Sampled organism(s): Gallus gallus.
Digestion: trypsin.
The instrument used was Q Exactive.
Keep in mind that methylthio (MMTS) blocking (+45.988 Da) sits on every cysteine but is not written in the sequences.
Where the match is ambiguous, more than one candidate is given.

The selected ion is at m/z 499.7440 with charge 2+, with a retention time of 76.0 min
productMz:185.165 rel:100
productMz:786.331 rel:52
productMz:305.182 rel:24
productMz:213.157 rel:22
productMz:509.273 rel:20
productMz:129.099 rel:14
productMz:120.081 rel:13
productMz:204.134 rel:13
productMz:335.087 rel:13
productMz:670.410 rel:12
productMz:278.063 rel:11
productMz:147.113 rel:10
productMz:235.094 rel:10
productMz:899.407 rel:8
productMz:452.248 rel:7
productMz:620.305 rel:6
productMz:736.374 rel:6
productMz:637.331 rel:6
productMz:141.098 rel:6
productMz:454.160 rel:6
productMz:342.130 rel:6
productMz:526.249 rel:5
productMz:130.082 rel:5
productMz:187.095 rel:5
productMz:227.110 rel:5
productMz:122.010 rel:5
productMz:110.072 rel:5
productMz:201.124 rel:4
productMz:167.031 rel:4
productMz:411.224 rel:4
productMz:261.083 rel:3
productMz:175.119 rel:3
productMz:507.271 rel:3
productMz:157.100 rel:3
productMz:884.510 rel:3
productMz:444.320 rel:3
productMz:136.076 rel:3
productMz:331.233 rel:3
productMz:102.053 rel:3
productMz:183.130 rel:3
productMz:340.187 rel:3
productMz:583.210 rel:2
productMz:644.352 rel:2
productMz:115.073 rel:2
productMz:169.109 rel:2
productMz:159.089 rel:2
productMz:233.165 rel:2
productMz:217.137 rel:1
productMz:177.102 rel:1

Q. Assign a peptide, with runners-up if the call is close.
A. VICQGFTGK (very strong, 99%)

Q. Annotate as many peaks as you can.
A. {"120.081": "F immonium", "147.113": "y1", "185.165": "a2", "204.134": "y2", "213.157": "b2", "278.063": "int CQ", "305.182": "y3", "452.248": "y4", "509.273": "y5", "620.305": "y6-NH3", "637.331": "y6", "786.331": "y7", "899.407": "y8"}
Further peaks fit a co-eluting peptide: IVDPEIALK (2+, m/z 499.30): y3 331.233, y4 444.320, y6 670.410, y8 884.510